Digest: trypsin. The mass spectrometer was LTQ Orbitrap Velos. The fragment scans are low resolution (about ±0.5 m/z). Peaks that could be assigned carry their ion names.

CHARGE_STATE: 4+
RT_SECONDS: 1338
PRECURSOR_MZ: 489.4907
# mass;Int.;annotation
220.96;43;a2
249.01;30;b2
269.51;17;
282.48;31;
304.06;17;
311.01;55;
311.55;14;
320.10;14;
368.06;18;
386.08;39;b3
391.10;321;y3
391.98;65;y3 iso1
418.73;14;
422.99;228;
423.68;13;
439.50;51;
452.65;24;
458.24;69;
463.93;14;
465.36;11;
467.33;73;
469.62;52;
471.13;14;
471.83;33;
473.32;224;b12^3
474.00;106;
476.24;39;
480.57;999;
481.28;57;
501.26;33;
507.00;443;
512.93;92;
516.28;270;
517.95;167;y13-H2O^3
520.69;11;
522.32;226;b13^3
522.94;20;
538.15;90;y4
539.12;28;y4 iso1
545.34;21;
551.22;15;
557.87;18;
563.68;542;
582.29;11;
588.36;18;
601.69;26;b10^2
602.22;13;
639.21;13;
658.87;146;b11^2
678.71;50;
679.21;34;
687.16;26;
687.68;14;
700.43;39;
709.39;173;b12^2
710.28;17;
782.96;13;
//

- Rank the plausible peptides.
  TFHPLRSEAYNTFSER
Confidence: 99%

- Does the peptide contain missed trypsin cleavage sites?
  n = 1; after R6.